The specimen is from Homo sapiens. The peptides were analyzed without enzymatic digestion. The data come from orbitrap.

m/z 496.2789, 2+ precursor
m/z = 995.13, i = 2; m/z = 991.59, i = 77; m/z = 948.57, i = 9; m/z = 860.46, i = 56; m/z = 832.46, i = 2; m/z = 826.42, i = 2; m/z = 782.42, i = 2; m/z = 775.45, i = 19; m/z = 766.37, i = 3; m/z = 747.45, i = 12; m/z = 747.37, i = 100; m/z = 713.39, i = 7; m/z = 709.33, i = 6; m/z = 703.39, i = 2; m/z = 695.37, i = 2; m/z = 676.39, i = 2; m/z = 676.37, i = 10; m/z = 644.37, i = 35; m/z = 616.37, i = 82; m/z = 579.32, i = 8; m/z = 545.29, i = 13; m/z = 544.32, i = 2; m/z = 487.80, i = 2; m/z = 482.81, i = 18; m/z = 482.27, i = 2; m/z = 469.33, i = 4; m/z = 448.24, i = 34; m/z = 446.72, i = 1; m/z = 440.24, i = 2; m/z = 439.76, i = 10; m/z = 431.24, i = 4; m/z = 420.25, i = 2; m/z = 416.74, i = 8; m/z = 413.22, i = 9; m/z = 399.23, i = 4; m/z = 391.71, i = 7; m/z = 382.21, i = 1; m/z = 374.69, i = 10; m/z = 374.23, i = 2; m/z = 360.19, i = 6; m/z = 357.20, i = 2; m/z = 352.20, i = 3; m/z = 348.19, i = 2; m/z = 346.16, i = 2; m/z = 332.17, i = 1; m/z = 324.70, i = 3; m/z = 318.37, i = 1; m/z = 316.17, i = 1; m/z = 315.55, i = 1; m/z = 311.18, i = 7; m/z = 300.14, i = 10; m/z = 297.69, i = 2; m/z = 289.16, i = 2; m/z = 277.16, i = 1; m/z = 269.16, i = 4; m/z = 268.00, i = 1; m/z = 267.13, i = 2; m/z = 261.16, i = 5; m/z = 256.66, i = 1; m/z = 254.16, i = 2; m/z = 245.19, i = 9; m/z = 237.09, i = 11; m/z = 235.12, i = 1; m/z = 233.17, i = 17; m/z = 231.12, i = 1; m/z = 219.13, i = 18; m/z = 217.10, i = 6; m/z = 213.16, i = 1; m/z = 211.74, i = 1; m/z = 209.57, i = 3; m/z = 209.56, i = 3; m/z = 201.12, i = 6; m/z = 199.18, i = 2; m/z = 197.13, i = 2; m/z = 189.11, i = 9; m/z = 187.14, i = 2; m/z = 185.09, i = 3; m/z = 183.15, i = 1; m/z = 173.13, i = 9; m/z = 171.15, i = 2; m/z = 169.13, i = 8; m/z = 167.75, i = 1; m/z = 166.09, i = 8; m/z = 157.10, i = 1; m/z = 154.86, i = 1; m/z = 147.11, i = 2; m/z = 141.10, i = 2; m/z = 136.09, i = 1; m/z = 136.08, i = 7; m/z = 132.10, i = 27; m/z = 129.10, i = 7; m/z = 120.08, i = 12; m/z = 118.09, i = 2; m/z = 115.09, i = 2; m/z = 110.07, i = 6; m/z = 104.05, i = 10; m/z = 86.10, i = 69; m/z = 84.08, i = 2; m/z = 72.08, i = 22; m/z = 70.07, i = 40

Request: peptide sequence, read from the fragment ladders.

The precursor ion at m/z 496.2789 carries charge 2+, so its neutral mass is 990.543 Da.

y ladder, starting at 19.018 for water plus a proton, read from the C-terminus:
y1 132.10: +113.08 = L/I
y2 245.19: +113.09 = L/I
y3 348.19: +103.00 = C
y5 544.32: +196.13 = a gap consistent with P + V
What remains between the final y ion and the whole peptide (MH+)? 447.23 = a gap, not read here

b series, reading in from the N-terminus, initial value a proton (1.007):
b? 311.18: +310.17 = a gap, not read here
b? 448.24: +137.06 = H
b? 545.29: +97.05 = P
b? 644.37: +99.08 = V
b? 747.37: +103.00 = C
b? 860.46: +113.09 = L/I
From the end of the b ladder to the whole peptide (MH+, less water): 113.08 = L/I

Putting the steps together: {310.17}HPVCLL. This is not a full sequence. Each L may be isoleucine.

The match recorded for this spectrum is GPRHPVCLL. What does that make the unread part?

310.17 Da is GPR, whose residues add up to 310.175.
Its calculated mass is 990.543 Da, and the precursor gives 990.543.

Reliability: high, 99%
Annotation:
132.10,y1
245.19,y2
348.19,y3
544.32,y5
311.18,b3
448.24,b4
545.29,b5
644.37,b6
747.37,b7
860.46,b8
420.25,a4
616.37,a6
832.46,a8
169.13,int. PV-28
189.11,int. CL-28
197.13,int. PV
217.10,int. CL
235.12,int. HP
254.16,int. PR
300.14,int. PVC
316.17,int. VCL
413.22,int. PVCL
70.07,immonium P
72.08,immonium V
86.10,immonium L/I
110.07,immonium H